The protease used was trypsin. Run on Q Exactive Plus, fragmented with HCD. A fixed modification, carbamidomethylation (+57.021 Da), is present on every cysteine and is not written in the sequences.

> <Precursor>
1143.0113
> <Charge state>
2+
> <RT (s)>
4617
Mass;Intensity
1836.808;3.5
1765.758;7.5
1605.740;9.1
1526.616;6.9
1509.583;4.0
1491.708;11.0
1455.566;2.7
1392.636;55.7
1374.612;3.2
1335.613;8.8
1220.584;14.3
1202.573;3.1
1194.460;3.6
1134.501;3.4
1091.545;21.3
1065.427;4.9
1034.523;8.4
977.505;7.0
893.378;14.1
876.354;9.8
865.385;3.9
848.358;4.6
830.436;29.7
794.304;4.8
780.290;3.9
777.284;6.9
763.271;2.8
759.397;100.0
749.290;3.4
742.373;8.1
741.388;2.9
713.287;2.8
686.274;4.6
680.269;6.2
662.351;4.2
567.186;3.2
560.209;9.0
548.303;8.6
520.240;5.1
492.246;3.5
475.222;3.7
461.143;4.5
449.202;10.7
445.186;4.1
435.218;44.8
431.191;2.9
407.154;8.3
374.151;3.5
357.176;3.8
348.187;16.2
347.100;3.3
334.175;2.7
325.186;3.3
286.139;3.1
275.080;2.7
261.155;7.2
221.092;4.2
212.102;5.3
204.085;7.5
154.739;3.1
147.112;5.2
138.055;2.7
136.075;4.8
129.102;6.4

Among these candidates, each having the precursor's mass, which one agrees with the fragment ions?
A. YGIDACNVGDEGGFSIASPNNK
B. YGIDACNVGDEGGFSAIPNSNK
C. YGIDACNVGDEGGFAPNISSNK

C = YGIDACNVGDEGGFAPNISSNK. Matched ions (b and y): 23 for A, 24 for B and 27 for C.

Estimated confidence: 99%
Assigned peaks:
129.102  y1-H2O
136.075  imm(Y)
147.112  y1
212.102  PN internal
221.092  b2
261.155  y2
275.080  CN internal
286.139  GID internal
325.186  PNI internal
334.175  b3
347.100  DAC internal
348.187  y3
357.176  GIDA internal
374.151  CNV internal
431.191  b4-H2O
435.218  y4
445.186  ACNV internal
449.202  b4
461.143  DACN internal
492.246  a5
520.240  b5
548.303  y5
662.351  y6
680.269  b6
741.388  y7-H2O
742.373  y7-NH3
759.397  y7
777.284  b7-NH3
794.304  b7
830.436  y8
865.385  a8
876.354  b8-NH3
893.378  b8
977.505  y9
1034.523  y10
1065.427  b10
1091.545  y11
1134.501  precursor-NH3++
1194.460  b11
1202.573  y12-H2O
1220.584  y12
1335.613  y13
1374.612  y14-H2O
1392.636  y14
1491.708  y15
1509.583  b15-NH3
1526.616  b15
1605.740  y16
1836.808  y18